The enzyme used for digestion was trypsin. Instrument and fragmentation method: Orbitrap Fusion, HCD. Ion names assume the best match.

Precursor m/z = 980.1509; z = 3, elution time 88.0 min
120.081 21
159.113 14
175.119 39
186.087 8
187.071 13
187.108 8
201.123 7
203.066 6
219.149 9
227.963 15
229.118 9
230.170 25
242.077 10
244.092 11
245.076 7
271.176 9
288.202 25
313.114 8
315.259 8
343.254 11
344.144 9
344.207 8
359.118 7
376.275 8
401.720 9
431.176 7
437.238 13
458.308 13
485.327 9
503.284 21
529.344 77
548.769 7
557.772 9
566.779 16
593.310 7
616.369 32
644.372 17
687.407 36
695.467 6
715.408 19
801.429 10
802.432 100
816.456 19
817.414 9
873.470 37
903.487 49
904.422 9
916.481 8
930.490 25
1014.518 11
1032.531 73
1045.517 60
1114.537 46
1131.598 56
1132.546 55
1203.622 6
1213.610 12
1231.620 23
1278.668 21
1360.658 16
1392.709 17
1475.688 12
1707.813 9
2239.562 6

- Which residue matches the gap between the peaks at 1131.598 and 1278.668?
  The gap is 147.070, which matches phenylalanine (F), residue mass 147.068.

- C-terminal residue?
  That is arginine (R).

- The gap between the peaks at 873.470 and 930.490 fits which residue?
  The spacing of 57.020 matches glycine (G), whose residue mass is 57.021.

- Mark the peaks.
  imm(F) at 120.081; internal SV-CO at 159.113; y1 at 175.119; internal AN at 186.087; internal AD at 187.071; internal SV at 187.108; internal VE-CO at 201.123; internal DS at 203.066; internal VE at 229.118; whole tag at 230.170; internal DAG at 244.092; internal ED at 245.076; y2-NH3 at 271.176; y2 at 288.202; a1 at 315.259; b1 at 343.254; internal VED at 344.144; internal DAGD at 359.118; internal DSVE at 431.176; y4 at 458.308; b2 at 503.284; y5 at 529.344; b3 at 616.369; y6 at 644.372; b4 at 687.407; y7 at 715.408; b5 at 802.432; y8 at 816.456; b6 at 873.470; y9 at 903.487; b7 at 930.490; y10-H2O at 1014.518; y10 at 1032.531; b8 at 1045.517; b9-H2O at 1114.537; y11 at 1131.598; b9 at 1132.546; a10 at 1203.622; b10-H2O at 1213.610; b10 at 1231.620; y12 at 1278.668; b11 at 1360.658; y13 at 1392.709; b12 at 1475.688; y16 at 1707.813

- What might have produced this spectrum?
  [+229.1629]-LC[+57.0215]LADAGDSVEDANFVESTADAGILR
Posterior probability: 99%

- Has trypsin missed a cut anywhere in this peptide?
  None.